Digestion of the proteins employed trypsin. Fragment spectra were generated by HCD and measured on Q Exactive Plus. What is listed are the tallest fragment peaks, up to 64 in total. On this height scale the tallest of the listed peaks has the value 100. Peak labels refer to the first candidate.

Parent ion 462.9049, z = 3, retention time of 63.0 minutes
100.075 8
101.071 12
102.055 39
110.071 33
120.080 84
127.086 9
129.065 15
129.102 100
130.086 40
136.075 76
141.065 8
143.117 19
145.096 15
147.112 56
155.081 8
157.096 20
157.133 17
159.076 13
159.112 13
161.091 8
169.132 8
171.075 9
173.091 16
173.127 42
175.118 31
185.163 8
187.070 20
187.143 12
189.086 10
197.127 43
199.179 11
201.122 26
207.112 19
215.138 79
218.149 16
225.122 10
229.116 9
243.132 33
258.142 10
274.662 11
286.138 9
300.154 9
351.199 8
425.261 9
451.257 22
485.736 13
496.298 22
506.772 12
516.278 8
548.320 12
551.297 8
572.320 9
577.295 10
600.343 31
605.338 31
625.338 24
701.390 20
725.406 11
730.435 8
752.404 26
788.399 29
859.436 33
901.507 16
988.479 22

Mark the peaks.
mz,ion
175.118,y1
425.261,y3
496.298,y4
625.338,y5
788.399,y6
859.436,y7
988.479,y8
157.096,b2
286.138,b3
485.736,y8-H2O++
129.102,a2
258.142,a3
300.154,int(GEI)
102.055,imm E
110.071,imm H
136.075,imm Y

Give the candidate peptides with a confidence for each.
VGEIEAYEAHLR
Confidence: secure, 99%

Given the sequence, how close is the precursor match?
A theoretical m/z of 462.9053 puts the error at -0.8 ppm.